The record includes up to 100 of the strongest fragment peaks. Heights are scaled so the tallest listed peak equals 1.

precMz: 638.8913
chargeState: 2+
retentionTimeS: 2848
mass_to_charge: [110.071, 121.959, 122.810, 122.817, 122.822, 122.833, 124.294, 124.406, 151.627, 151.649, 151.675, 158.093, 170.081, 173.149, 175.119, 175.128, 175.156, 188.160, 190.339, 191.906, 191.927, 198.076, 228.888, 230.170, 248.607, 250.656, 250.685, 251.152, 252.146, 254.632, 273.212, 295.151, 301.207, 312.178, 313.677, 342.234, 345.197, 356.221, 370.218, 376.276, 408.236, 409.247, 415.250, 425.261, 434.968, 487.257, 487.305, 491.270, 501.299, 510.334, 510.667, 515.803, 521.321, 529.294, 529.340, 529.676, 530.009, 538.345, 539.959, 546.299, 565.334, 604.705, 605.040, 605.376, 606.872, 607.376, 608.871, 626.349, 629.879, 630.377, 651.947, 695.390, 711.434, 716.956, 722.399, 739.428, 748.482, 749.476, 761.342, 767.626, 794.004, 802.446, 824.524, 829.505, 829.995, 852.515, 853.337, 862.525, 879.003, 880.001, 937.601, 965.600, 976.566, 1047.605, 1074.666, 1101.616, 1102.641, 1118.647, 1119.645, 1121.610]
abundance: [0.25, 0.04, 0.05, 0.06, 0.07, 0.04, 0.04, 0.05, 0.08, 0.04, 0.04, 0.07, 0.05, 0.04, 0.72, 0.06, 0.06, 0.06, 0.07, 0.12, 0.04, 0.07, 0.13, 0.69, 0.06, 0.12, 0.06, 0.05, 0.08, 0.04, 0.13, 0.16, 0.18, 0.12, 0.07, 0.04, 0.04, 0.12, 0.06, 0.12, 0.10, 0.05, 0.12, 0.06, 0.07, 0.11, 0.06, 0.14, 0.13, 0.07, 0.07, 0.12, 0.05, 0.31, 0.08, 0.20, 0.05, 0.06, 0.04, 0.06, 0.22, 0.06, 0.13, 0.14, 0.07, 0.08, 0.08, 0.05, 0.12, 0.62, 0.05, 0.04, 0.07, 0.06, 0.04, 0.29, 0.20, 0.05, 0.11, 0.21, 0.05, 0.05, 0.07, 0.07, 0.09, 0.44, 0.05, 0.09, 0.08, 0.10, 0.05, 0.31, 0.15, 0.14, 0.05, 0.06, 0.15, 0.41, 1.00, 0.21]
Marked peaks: 175.119 (y1), 312.178 (y2), 425.261 (y3), 538.345 (y4), 748.482 (y6), 862.525 (y7), 976.566 (y8), 301.207 (b1), 415.250 (b2), 529.294 (b3), 626.349 (b4), 739.428 (b5), 852.515 (b6), 965.600 (b7), 158.093 (y1-NH3), 295.151 (y2-NH3), 408.236 (y3-NH3), 521.321 (y4-NH3), 722.399 (b5-NH3), 273.212 (a1), 501.299 (a3), 711.434 (a5), 824.524 (a6), 937.601 (a7), 629.879 (parent-H2O++), 630.377 (parent-NH3++), 110.071 (imm(H)), 230.170 (tag ion)
Best hit: [TMT6plex]-ANNPIIIHR
Chance of being right: 99%
Next best: none
Mods: a TMT 6/10/11-plex tag on the N-terminus
Formula: C54[13C]4H98N17[15N]O14
Precursor error: +5.2 ppm
Backbone bonds with an ion: 8 of 8
Order not fixed by the main ion series: none

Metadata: The biological source of the sample is Lacticaseibacillus rhamnosus. Conditions of this sample: strain: BS-Pro-8 (KCTC 15876BP); material: bacterial vesicles (extracellular vesicles and cell-derived vesicles, pooled); method: TMT 6-plex, nano-LC C18, Orbitrap Exploris 480; tmt channels: extracellular vesicles and cell-derived vesicles. The peptides result from digestion with trypsin. Fragmentation = HCD.